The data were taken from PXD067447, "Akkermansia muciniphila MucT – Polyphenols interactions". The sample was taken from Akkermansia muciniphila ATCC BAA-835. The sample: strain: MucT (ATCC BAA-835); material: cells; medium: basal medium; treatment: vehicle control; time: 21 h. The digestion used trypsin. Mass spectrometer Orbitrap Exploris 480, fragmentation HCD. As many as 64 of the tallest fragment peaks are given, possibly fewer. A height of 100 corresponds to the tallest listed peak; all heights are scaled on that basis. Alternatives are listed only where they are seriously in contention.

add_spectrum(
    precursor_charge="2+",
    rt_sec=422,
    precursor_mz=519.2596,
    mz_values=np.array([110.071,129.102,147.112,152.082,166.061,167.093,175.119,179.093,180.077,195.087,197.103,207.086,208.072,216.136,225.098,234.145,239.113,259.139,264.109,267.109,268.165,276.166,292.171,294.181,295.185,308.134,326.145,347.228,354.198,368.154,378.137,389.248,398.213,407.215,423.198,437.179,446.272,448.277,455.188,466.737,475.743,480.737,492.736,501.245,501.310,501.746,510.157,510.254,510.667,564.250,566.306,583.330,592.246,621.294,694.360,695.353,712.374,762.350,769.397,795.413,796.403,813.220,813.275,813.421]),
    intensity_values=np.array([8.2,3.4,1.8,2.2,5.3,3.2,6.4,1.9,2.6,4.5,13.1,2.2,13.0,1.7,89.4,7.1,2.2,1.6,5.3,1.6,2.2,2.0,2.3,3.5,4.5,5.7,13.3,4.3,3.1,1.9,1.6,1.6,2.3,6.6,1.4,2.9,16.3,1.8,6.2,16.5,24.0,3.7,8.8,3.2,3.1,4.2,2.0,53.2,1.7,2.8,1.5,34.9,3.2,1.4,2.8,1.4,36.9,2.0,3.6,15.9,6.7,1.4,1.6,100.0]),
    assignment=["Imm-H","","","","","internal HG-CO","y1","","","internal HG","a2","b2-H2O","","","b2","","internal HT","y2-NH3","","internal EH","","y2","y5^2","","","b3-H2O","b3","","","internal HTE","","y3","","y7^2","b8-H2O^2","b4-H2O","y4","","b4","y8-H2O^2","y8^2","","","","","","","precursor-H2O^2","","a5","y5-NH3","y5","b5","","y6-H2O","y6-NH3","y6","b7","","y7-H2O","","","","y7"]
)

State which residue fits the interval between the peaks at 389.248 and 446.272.
Gap 57.024: glycine (G), residue mass 57.021.

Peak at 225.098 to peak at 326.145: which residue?
gap=101.047; residue=threonine (T); residue mass=101.048

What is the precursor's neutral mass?
The value is 1036.505 Da, the product of (m/z − 1.00728) and 2.

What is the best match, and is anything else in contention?
- SHTEHGLTR (confidence 99%)

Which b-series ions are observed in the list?
b2, b3, b4, b5 and b7.